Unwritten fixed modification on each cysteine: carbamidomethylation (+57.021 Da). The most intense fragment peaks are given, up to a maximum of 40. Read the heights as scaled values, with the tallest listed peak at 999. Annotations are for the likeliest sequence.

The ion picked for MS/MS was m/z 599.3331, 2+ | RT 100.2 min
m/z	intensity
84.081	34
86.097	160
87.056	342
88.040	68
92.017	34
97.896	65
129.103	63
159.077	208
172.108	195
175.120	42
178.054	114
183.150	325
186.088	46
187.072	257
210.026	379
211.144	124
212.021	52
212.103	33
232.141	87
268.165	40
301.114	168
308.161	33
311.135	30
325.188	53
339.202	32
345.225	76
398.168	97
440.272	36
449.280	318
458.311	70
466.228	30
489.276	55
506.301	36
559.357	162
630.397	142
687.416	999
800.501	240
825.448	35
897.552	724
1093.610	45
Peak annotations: 687.416 (y7); 897.552 (y9); 87.056 (immonium N); 183.150 (int PI-CO); 449.280 (y9++); 187.072 (b2); 800.501 (y8); 159.077 (a2); 301.114 (b3); 559.357 (y5); 86.097 (immonium L/I); 630.397 (y6); 211.144 (int PI); 398.168 (b4); 232.141 (y2); 345.225 (y3); 458.311 (y4); 88.040 (a1); 325.188 (int NPI); 186.088 (int AN); 175.120 (y1); 268.165 (int PIG); 440.272 (y9-H2O++); 506.301 (y10++); 212.103 (int NP); 339.202 (int PIGA)
Candidate: DANPIGATLIGR (0.99)
Calculated monoisotopic mass: 1196.6513 Da; Neutral mass: 1196.652 Da; Order not shown by the fragments: D1-A2

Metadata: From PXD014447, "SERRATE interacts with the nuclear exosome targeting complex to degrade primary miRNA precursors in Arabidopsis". Material from Arabidopsis thaliana was analysed. Digested with trypsin. The spectra were recorded on Q Exactive.